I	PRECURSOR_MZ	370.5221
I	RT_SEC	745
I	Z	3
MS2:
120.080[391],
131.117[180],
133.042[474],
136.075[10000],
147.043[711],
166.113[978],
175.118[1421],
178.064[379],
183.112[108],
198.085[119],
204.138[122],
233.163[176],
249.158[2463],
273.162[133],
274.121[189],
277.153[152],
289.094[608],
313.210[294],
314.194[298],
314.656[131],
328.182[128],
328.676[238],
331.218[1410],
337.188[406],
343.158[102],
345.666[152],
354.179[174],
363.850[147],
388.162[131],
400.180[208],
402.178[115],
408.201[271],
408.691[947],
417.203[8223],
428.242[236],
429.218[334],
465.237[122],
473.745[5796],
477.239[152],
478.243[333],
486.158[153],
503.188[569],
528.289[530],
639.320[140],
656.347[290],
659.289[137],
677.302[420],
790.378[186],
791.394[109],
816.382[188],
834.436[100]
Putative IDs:
- YIC[Carbamidomethyl]QVDRR 99%
Theoretical neutral mass: 1108.5448 Da; Intensity explained: 88%; Bond coverage: 6 of 7; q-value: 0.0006; From protein: Eukaryotic elongation factor 2 kinase (efk-1, O01991); Species: Caenorhabditis elegans; Observed mass: 1108.544 Da
Explained peaks: 175.12 -> y1+, 331.22 -> y2+, 166.11 -> y2++, 273.16 -> y4++, 337.19 -> y5++, 417.20 -> y6++, 473.75 -> y7++, 277.15 -> b2+, 313.21 -> y2-H2O+, 314.19 -> y2-NH3+, 429.22 -> y3-NH3+, 528.29 -> y4-NH3+, 656.35 -> y5-NH3+, 328.18 -> y5-H2O++, 328.68 -> y5-NH3++, 408.20 -> y6-H2O++, 408.69 -> y6-NH3++, 465.24 -> y7-NH3++, 249.16 -> a2+, 274.12 -> internal IC[Carbamidomethyl], 289.09 -> internal C[Carbamidomethyl]Q, 343.16 -> internal QVD, 388.16 -> internal C[Carbamidomethyl]QV, 402.18 -> internal IC[Carbamidomethyl]Q, 503.19 -> internal C[Carbamidomethyl]QVD, 133.04 -> Imm-C(cam), 136.08 -> Imm-Y

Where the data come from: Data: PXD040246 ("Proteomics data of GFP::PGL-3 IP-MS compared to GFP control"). The sample was obtained from Caenorhabditis elegans. Digestion protease: trypsin. Mass spectrometer Orbitrap Exploris 480, fragmentation HCD.